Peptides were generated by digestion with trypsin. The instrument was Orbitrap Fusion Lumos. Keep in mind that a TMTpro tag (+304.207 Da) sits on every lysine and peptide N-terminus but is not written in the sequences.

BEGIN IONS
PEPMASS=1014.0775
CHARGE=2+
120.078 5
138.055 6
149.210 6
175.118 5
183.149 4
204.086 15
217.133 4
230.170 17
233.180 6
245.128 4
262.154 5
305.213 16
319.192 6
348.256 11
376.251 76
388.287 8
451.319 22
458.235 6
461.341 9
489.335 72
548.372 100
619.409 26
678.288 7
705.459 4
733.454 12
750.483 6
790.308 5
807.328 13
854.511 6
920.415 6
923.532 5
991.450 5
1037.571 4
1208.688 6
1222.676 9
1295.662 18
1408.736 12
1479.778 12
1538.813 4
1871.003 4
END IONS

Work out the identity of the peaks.
451.319 → y1+
548.372 → y2+
619.409 → y3+
1538.813 → y10+
376.251 → b1+
489.335 → b2+
733.454 → b4+
923.532 → b5+
1037.571 → b6+
1295.662 → b8+
1408.736 → b9+
1479.778 → b10+
348.256 → a1+
461.341 → a2+
705.459 → a4+
217.133 → PF-CO internal
245.128 → PF internal
678.288 → PFW(+3.99)NE internal
807.328 → PFW(+3.99)NEE internal
120.078 → imm(F)
305.213 → intact tag

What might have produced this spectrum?
ALPFW(+3.99)NEEIAPK - 0.90

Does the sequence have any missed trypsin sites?
Missed sites: 0.